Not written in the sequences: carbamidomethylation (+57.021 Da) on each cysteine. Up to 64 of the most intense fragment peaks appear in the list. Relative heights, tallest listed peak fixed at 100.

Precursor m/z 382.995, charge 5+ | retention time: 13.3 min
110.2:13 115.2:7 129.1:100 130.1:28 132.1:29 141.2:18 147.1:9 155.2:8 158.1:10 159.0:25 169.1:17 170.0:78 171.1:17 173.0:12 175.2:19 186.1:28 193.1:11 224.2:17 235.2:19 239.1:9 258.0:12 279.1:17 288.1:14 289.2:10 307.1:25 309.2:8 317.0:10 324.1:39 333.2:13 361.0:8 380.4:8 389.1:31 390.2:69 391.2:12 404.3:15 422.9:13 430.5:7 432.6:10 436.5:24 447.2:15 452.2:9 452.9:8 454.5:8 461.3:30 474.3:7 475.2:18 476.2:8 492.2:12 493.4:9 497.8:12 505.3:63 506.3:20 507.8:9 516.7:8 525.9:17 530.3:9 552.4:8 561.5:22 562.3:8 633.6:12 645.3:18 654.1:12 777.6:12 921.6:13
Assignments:
ion	m/z
y4	390.2
y5	505.3
b2	324.1
y8^2+	389.1
y10^2+	461.3
immonium W	159.0
y14^3+	436.5
y12^2+	561.5
y5 isotope	506.3
y1	175.2
y11^2+	525.9
immonium H	110.2
y10	921.6
y3	333.2
y4 isotope	391.2
y14^2+	654.1
y16^3+	497.8
b4	492.2
y9^2+	432.6
y7^2+	361.0
y11-H2O^2+	516.7
b4-H2O	474.3
Rank 1: WHPAIGKAEGSGSKDGGTR - confident
Modified residues: none | Calculated monoisotopic mass: 1909.9395 Da | Intensity explained: 40% | Residues whose order the peaks leave open: W1-H2, G6-K7, S13-K14, G17-T18

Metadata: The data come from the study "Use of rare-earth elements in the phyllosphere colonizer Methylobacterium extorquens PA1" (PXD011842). Organism: Methylorubrum extorquens PA1. Recorded for this sample: strain: PA1; material: bacterial cells. Digestion protease: trypsin. Precursors were fragmented using HCD; instrument: Orbitrap Fusion. Expect fragment mass errors of up to 0.5 m/z.